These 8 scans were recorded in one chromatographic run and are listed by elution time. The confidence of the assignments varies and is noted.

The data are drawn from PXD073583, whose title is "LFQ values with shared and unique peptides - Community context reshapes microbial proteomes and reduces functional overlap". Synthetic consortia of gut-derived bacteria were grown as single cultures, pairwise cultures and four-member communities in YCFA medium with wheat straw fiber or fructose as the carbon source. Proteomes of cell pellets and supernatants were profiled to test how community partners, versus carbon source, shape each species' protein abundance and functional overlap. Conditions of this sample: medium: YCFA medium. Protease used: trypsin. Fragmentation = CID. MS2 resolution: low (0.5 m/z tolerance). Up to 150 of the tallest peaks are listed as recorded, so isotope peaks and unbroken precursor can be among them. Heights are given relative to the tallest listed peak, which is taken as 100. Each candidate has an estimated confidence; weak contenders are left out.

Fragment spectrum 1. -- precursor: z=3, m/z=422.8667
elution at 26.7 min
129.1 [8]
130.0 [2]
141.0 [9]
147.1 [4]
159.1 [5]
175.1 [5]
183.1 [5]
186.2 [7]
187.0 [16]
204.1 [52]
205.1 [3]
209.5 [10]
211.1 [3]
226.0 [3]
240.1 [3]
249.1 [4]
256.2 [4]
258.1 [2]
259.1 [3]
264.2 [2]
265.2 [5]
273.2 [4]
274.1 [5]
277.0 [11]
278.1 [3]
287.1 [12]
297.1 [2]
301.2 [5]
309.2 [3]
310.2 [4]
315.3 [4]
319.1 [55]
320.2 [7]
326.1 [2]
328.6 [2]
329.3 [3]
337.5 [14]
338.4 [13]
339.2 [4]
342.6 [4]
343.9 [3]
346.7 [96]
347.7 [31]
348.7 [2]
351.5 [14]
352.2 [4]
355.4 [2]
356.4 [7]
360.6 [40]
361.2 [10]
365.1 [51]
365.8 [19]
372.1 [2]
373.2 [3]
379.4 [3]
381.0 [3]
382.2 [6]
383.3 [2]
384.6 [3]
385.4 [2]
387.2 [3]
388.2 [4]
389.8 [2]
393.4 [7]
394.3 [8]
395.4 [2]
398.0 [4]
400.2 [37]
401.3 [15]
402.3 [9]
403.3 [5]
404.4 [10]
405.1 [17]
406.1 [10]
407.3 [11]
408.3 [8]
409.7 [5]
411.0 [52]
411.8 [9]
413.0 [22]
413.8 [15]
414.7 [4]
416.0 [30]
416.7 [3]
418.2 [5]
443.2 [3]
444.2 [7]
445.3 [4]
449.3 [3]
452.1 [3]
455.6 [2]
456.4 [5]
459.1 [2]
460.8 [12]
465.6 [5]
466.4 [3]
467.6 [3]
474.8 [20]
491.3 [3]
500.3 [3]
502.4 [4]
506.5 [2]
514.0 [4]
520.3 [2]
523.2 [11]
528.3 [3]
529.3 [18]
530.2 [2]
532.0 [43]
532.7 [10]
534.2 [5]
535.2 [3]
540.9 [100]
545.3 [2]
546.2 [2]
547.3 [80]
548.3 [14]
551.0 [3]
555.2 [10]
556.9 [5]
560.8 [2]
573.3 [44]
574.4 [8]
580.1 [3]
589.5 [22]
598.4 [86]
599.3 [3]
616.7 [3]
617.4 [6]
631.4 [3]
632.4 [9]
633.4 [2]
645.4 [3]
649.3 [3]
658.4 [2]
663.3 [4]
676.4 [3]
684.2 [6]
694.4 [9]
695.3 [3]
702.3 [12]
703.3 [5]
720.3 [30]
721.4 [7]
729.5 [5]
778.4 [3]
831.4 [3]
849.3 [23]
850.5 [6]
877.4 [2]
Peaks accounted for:
540.9 → y9++
598.4 → y10++
547.3 → y5
319.1 → y3
204.1 → y2
573.3 → b5
532.0 → b9++ or y9-H2O++
360.6 → b6++
400.2 → y4-H2O
720.3 → b6
849.3 → b7
589.5 → y10-H2O++
474.8 → b8++
529.3 → y5-H2O
187.0 → b2
548.3 → y5 isotope
702.3 → b6-H2O
287.1 → a3 or b5++
523.2 → b9-H2O++
555.2 → b5-H2O
694.4 → y6
574.4 → b5 isotope
721.4 → b6 isotope
444.2 → b4
850.5 → b7 isotope
418.2 → y4
147.1 → y1
695.3 → y6 isotope
530.2 → y5-H2O isotope
Plausible peptides:
1. ADKEEFEVN[+0.9840]GK (prob. 99%)
Modified residues: deamidation on N9
Precursor mass error: +0.6 ppm
Share of listed intensity explained: 47%
Protein match: Uncharacterized protein (SAMN02745229_04003, A0A1M6G0C2)
Taxon: Butyrivibrio fibrisolvens
Residues whose order the peaks leave open: K3-E4

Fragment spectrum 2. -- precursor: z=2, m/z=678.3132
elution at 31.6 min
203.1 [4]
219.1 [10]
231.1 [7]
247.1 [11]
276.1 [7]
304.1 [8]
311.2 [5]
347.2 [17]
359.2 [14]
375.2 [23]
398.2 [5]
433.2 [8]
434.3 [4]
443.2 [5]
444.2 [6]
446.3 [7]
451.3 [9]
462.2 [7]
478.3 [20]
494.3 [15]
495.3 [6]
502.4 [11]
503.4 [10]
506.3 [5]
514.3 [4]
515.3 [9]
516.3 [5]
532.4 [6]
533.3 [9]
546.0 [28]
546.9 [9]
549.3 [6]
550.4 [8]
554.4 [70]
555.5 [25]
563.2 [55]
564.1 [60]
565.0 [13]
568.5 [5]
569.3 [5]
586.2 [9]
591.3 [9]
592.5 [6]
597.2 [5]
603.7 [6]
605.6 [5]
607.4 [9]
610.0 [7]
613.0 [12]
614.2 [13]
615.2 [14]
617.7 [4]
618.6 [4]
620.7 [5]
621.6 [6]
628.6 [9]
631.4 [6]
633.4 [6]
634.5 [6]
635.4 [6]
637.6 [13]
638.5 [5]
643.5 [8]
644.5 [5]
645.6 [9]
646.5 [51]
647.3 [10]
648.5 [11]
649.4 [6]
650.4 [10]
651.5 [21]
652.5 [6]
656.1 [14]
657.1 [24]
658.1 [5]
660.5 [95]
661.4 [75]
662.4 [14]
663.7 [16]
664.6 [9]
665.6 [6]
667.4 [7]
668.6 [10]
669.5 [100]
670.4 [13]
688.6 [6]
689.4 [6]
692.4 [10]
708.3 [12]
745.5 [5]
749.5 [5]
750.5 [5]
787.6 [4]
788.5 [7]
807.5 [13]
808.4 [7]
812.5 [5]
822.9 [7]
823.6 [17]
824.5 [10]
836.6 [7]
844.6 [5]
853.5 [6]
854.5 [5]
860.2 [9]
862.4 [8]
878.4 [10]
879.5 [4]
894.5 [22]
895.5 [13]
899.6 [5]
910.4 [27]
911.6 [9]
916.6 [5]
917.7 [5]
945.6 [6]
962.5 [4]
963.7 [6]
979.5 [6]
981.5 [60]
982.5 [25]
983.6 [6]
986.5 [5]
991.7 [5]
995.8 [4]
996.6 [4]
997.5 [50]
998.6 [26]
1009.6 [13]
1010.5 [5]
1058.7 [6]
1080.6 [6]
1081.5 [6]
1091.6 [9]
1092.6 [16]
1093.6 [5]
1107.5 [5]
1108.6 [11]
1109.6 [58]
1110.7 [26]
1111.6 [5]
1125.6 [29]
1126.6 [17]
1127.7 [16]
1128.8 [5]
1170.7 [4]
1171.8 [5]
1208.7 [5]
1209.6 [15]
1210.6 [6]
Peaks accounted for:
669.5 → precursor-H2O++
554.4 → y10-H2O++
563.2 → y10++
997.5 → y9
1125.6 → y10
910.4 → y8
998.6 → y9 isotope
347.2 → y3
823.6 → y7
1126.6 → y10 isotope
494.3 → y4
1209.6 → b11
359.2 → b3
1009.6 → b9
613.0 → y11++
1108.6 → y10-NH3
648.5 → b6
824.5 → y7 isotope
515.3 → b5-H2O
533.3 → b5
607.4 → y5
911.6 → y8 isotope
862.4 → b8
446.3 → b4
231.1 → b2
495.3 → y4 isotope
631.4 → b6-NH3
1210.6 → b11 isotope
1080.6 → b10
649.4 → b6 isotope
979.5 → y9-H2O
1010.5 → b9 isotope
749.5 → b7
1107.5 → y10-H2O
203.1 → a2
Plausible peptides:
1. MVQSSDTIM[+15.9949]AEK (prob. 70%)
2. M[+15.9949]VQSSDTIMAEK (prob. 30%)
Localization is not certain.
Protein match: Uncharacterized conserved protein YaaN involved in tellurite resistance (SAMN02745229_02829, A0A1M5ZYL4)
Taxon: Butyrivibrio fibrisolvens

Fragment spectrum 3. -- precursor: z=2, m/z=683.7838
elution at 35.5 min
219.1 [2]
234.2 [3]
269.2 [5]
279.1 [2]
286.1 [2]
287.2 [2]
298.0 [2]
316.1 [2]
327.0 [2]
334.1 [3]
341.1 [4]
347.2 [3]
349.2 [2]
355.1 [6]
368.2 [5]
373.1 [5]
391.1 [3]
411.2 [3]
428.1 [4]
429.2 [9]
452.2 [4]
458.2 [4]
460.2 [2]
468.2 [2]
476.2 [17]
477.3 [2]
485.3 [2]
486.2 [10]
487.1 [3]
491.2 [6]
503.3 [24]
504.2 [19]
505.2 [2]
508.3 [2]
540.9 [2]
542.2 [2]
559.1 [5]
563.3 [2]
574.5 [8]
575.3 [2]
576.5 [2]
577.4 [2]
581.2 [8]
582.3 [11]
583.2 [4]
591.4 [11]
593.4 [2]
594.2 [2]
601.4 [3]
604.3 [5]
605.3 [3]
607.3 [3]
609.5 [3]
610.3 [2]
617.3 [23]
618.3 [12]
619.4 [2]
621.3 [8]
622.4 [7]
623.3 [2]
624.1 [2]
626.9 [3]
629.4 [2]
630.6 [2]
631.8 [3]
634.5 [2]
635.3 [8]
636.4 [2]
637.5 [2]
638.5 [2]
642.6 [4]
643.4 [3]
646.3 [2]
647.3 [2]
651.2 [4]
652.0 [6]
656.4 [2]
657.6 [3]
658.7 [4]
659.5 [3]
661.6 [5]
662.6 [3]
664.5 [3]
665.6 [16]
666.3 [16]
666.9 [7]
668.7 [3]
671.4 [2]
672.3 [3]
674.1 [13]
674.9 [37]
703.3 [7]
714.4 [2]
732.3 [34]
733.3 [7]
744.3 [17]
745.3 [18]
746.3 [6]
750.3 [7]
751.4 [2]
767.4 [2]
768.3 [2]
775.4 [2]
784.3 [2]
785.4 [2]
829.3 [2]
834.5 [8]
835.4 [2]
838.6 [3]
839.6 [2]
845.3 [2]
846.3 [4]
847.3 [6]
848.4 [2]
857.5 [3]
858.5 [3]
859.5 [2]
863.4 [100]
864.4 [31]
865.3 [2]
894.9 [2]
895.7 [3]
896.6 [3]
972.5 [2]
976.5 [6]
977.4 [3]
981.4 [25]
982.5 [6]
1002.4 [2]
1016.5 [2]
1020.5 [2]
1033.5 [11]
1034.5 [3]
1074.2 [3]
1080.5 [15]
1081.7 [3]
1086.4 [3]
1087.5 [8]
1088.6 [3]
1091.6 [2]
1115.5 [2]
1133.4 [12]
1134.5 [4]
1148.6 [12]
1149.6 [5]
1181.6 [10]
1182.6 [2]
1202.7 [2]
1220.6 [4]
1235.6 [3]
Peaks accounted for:
863.4 → y8
674.9 → precursor-H2O++
732.3 → y7
503.3 → y5
617.3 → y6
504.2 → b5
476.2 → a5
1148.6 → y11
1133.4 → b11
618.3 → y6 isotope
1033.5 → y10
486.2 → b5-H2O
635.3 → b6
750.3 → b7
847.3 → b8-NH3
976.5 → y9
1149.6 → y11 isotope
373.1 → b4-H2O
1134.5 → b11 isotope
234.2 → y2
391.1 → b4
1034.5 → y10 isotope
334.1 → b3
977.4 → y9 isotope
485.3 → y5-H2O
349.2 → y3
505.2 → b5 isotope
751.4 → b7 isotope
848.4 → b8-NH3 isotope
636.4 → b6 isotope
Plausible peptides:
1. MSN[+0.9840]GIMDNPGDSK (prob. 99%)
Modified residues: deamidation on N3
Precursor mass error: -0.7 ppm
Share of listed intensity explained: 41%
Protein match: Diaminopimelate decarboxylase (SAMN02745229_00903, A0A1M5W4P7)
Taxon: Butyrivibrio fibrisolvens
Residues whose order the peaks leave open: M1-S2, P9-G10, S12-K13

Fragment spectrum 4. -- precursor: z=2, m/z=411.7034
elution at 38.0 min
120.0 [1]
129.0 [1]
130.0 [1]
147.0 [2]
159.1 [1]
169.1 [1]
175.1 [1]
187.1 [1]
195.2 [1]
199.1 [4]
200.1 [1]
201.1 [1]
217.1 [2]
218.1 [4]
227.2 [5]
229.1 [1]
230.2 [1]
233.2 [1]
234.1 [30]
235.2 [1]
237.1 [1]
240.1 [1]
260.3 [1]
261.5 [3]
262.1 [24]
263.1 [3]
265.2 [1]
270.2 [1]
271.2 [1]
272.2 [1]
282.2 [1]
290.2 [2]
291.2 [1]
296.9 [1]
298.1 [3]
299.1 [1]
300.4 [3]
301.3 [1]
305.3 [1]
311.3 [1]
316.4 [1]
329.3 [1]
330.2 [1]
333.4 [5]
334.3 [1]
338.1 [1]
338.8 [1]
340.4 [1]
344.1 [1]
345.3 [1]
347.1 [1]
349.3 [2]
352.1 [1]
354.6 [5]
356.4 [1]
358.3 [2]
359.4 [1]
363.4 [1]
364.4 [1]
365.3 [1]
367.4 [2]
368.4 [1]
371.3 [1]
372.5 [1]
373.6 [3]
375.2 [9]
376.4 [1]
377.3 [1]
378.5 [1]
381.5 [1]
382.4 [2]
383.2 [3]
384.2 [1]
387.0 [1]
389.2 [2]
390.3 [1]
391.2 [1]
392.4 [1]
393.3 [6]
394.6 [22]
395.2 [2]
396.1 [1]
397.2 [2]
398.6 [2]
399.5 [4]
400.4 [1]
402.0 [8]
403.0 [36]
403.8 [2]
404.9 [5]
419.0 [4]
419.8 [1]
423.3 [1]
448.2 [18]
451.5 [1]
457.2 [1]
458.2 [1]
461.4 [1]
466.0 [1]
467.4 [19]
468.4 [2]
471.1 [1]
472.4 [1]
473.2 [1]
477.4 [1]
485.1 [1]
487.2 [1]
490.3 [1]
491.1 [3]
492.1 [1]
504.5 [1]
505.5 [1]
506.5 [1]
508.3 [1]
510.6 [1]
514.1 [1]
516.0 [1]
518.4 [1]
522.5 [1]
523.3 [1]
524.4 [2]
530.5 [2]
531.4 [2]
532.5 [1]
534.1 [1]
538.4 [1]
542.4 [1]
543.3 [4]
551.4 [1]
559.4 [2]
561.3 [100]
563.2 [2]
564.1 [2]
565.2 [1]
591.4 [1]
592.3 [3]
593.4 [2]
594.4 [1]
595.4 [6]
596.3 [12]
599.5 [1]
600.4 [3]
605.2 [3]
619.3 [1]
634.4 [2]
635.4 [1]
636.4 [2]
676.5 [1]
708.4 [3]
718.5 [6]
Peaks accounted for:
561.3 → y5
403.0 → precursor-H2O++
234.1 → a2
262.1 → b2
448.2 → y4
375.2 → b3
543.3 → y5-H2O
218.1 → y2
708.4 → y6
605.2 → b5
147.0 → y1
358.3 → b3-NH3
376.4 → b3 isotope
Plausible peptides:
1. NFLDN[+0.9840]AK (prob. 99%)
Modified residues: deamidation on N5
Precursor mass error: +0.4 ppm
Share of listed intensity explained: 48%
Protein match: M18 family aminopeptidase (SAMN02745229_02352, A0A1M5ZKM1)
Taxon: Butyrivibrio fibrisolvens
Residues whose order the peaks leave open: D4-N5

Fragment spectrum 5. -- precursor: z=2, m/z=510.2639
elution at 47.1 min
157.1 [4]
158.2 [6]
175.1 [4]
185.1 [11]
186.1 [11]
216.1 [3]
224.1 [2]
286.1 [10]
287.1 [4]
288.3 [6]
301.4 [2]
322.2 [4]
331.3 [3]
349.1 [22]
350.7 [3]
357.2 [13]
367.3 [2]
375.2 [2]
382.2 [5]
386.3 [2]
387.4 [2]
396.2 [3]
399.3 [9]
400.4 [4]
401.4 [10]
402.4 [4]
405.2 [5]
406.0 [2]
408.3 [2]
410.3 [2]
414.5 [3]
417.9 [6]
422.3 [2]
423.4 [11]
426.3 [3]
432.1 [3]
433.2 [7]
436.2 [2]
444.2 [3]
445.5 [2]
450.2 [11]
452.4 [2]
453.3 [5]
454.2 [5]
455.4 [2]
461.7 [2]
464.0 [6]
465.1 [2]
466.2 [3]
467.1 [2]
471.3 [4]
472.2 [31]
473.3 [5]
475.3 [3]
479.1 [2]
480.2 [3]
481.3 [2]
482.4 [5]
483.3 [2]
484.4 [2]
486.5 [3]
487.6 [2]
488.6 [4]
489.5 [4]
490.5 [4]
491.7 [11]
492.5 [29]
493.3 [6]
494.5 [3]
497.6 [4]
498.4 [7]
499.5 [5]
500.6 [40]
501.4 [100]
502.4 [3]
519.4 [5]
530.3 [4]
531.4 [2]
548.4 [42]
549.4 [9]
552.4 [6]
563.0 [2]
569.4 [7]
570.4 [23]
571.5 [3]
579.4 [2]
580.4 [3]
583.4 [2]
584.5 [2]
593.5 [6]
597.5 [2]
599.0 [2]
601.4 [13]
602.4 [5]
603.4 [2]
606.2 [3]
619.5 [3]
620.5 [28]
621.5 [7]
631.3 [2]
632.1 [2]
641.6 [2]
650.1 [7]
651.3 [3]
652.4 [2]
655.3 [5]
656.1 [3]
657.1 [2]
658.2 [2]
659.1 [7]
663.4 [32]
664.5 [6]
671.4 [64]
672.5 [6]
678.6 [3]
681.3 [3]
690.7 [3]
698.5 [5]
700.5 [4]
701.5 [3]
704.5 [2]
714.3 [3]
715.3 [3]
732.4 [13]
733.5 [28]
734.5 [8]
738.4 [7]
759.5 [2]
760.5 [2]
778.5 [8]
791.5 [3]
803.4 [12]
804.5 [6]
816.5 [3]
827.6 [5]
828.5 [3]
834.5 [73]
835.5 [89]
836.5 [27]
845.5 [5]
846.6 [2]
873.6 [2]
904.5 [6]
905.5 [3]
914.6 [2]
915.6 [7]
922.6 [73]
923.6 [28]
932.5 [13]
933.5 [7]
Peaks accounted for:
501.4 → precursor-H2O++
835.5 → y7
922.6 → y8
548.4 → y4
663.4 → y5
472.2 → b5
923.6 → y8 isotope
836.5 → y7 isotope
357.2 → b4
732.4 → b7
185.1 → b2
401.4 → y3
549.4 → y4 isotope
778.5 → y6
664.5 → y5 isotope
904.5 → y8-H2O
288.3 → y2
473.3 → b5 isotope
845.5 → b8
402.4 → y3 isotope
760.5 → y6-H2O
846.6 → b8 isotope
Plausible peptides:
1. PSGDDFILR (prob. 99%)
Modified residues: none
Precursor mass error: +4.8 ppm
Share of listed intensity explained: 40%
Protein match: Beta-galactosidase (SAMN02745229_03263, A0A1M6C3T4)
Taxon: Butyrivibrio fibrisolvens
Residues whose order the peaks leave open: none

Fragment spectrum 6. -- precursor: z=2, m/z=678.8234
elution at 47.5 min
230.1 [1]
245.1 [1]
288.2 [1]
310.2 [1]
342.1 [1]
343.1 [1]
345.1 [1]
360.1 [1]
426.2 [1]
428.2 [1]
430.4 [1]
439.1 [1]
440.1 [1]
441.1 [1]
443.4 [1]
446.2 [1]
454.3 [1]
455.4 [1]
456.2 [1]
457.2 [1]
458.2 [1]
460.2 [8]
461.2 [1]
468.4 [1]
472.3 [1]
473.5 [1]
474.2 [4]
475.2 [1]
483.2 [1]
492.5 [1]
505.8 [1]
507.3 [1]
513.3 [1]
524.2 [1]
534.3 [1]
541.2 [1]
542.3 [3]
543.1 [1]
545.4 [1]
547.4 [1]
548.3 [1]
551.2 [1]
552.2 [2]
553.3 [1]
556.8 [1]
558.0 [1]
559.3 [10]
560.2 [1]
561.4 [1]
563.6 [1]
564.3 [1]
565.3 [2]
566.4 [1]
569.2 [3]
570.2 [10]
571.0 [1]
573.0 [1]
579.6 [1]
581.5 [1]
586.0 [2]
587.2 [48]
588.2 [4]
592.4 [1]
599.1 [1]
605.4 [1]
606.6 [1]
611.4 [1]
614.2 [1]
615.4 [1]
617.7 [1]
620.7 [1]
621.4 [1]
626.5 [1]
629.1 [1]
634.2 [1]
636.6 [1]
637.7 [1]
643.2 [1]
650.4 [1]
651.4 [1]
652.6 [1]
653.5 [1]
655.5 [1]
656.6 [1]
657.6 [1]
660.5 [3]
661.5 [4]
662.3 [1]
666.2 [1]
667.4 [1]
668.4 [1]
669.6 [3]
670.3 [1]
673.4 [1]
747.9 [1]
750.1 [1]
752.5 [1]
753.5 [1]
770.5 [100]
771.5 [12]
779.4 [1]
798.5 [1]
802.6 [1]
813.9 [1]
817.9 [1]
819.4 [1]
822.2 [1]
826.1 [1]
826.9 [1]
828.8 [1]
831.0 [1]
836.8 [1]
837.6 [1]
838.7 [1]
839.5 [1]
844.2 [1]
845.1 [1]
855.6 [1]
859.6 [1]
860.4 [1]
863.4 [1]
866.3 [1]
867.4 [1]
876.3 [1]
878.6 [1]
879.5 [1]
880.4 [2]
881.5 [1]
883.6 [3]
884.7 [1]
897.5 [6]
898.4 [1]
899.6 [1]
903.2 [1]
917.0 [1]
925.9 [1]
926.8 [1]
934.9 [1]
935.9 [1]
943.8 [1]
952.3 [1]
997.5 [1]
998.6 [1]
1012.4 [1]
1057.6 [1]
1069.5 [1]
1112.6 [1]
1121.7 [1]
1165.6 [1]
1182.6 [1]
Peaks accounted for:
770.5 → y7
587.2 → b5
771.5 → y7 isotope
570.2 → b5-NH3
559.3 → y5 or a5
460.2 → y4
897.5 → b8
474.2 → b4
588.2 → b5 isotope
883.6 → y8
542.3 → y5-NH3
569.2 → b5-H2O
880.4 → b8-NH3
571.0 → b5-NH3 isotope
898.4 → b8 isotope
461.2 → y4 isotope
475.2 → b4 isotope
884.7 → y8 isotope
543.1 → y5-NH3 isotope
881.5 → b8-NH3 isotope
Plausible peptides:
1. DEDNIPNVN[+0.9840]GIR (prob. 98%)
Modified residues: deamidation on N9
Precursor mass error: +0.4 ppm
Share of listed intensity explained: 74%
Protein match: non-reducing end alpha-L-arabinofuranosidase (SAMN02745229_01022, A0A1M5WEP8)
Taxon: Butyrivibrio fibrisolvens
Residues whose order the peaks leave open: D1-N4, P6-V8, N9-R12

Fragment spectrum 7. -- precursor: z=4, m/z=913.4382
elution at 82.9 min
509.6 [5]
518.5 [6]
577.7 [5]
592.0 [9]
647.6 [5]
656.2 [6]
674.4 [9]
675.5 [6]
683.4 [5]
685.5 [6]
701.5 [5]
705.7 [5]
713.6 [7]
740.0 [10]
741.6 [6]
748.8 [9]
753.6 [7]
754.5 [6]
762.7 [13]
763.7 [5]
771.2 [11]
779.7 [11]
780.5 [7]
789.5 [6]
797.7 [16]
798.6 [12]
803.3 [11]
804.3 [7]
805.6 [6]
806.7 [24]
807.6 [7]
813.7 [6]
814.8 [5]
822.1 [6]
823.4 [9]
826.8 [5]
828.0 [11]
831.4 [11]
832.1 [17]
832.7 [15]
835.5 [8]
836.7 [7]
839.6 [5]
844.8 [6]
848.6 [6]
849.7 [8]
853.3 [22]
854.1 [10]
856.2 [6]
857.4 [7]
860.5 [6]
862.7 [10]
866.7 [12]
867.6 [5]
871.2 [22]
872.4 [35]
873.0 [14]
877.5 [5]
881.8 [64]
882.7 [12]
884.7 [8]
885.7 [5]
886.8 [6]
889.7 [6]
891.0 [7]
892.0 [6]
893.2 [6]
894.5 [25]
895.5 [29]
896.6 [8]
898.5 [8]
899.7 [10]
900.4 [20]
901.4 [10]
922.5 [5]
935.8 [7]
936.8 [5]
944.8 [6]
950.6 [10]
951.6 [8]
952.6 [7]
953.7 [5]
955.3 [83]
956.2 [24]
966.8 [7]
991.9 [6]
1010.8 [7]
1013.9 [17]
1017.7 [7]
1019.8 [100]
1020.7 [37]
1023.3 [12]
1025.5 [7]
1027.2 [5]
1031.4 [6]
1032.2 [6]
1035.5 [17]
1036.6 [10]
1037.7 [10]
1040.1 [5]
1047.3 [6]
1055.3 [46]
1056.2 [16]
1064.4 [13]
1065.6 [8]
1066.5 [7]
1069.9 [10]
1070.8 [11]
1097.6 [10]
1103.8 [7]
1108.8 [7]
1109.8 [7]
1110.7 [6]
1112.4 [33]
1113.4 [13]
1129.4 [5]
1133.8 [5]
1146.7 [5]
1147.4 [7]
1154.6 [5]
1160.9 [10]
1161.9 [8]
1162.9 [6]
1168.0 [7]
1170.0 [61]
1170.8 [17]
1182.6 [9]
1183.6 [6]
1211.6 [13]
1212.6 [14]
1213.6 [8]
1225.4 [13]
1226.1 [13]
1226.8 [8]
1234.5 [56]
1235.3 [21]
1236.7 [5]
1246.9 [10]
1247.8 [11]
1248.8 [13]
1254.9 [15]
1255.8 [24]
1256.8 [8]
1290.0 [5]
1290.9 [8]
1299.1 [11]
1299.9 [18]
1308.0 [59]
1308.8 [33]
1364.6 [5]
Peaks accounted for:
1019.8 → y18++
955.3 → y17++
881.8 → y16++
1170.0 → y21++
1308.0 → y23++
1234.5 → y22++
1055.3 → y19++
872.4 → y23+++
1112.4 → y20++
871.2 → b16++
1035.5 → b10
1036.6 → b10 isotope
592.0 → b11++
1182.6 → b11
835.5 → b8
1183.6 → b11 isotope
922.5 → b9
Plausible peptides:
1. GHGPAWDNSLFEDNAEFGFGMLLAQN[+0.9840]ALRDEVK via the M+1 peak (prob. 40%)
2. GHGPAWDNSLFEDNAEFGFGMLLAQNALRDEVK via the M+2 peak (prob. 20%)
3. GHGPAWDNSLFEDN[+0.9840]AEFGFGMLLAQNALRDEVK via the M+1 peak (prob. 15%)
4. GHGPAWDNSLFEDNAEFGFGMLLAQ[+0.9840]NALRDEVK via the M+1 peak (prob. 10%)
Deamidation and a 13C precursor both add about 1 Da.
Protein match: Pyruvate:ferredoxin oxidoreductase (SAMN02745229_01393, A0A1M5XY24)
Taxon: Butyrivibrio fibrisolvens

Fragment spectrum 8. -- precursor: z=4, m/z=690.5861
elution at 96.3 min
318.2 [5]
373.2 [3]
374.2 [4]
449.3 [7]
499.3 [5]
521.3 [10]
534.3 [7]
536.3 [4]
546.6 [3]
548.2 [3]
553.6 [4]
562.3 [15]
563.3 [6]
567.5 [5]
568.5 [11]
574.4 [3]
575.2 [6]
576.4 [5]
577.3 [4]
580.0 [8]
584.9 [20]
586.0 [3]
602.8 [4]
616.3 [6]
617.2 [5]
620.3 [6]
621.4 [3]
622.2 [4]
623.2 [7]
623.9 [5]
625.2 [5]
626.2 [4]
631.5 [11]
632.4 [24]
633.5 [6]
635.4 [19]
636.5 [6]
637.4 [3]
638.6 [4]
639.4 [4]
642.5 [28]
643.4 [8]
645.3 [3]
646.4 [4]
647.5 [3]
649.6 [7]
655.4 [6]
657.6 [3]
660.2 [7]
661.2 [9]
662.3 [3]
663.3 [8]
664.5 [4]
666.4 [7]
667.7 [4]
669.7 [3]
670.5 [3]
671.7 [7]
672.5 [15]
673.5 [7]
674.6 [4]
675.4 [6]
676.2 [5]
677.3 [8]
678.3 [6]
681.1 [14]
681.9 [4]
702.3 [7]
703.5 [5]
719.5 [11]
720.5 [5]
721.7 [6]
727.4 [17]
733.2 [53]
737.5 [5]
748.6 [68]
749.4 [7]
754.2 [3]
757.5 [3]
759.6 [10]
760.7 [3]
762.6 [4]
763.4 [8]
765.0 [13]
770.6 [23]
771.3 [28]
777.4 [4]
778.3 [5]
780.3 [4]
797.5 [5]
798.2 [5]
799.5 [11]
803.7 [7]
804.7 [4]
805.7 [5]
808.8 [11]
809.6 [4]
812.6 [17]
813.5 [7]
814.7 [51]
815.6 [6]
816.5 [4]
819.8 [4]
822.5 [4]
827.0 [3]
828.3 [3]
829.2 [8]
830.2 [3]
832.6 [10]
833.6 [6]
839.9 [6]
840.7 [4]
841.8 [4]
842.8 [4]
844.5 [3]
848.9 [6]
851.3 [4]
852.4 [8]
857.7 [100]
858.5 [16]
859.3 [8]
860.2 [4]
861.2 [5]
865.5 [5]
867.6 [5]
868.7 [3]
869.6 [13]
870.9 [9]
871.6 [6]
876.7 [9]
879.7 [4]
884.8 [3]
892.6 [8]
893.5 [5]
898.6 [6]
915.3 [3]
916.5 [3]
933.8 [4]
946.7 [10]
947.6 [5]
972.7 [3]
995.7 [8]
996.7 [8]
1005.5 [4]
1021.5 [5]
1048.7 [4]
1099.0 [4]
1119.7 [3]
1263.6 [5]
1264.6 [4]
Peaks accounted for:
748.6 → y12++
733.2 → y18+++
814.7 → y20+++
642.5 → y10++
632.4 → b11++
584.9 → y9++
635.4 → y5
812.6 → y13++
562.3 → b5
869.6 → y14++ or b15++
568.5 → b10++
521.3 → y4-NH3
661.2 → y16+++
663.3 → b6
763.4 → y6
563.3 → b5 isotope
636.5 → y5 isotope
1263.6 → b11
664.5 → b6 isotope
1264.6 → b11 isotope
Plausible peptides:
1. FGIMITDDQNQIVDFEEKPEHPR via the M+1 peak (prob. 99%)
Modified residues: none
Share of listed intensity explained: 30%
Protein match: Glucose-1-phosphate adenylyltransferase (glgC, A0A1M5XXM6)
Taxon: Butyrivibrio fibrisolvens
Residues whose order the peaks leave open: F1-I3, M4-I5, D8-N10, I12-V13, F15-E17, P19-R23